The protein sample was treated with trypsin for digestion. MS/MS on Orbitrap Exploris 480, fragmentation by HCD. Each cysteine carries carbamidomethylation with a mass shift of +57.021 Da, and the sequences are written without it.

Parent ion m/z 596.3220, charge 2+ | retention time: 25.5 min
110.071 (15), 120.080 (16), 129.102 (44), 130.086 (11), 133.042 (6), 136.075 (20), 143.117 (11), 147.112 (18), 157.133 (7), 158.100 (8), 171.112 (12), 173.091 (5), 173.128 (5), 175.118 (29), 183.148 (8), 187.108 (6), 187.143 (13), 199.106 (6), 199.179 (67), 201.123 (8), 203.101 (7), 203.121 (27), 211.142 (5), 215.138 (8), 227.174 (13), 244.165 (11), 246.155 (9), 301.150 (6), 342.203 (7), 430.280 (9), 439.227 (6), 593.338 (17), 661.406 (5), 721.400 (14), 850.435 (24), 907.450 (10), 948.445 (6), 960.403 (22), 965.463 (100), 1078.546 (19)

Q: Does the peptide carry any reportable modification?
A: No, none.

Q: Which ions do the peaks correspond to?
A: 175.118 y1 +R, 246.155 y2 +A, 430.280 y4 +AI, 593.338 y5 +Y, 721.400 y6 +Q, 850.435 y7 +E, 965.463 y8 +D, 1078.546 y9 +I, 227.174 b2 +II, 342.203 b3 +D, 948.445 y8-NH3, 199.179 a2, 136.075 immonium Y

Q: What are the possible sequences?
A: IIDEQYAIAR, probability 99%

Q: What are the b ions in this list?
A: b2 and b3.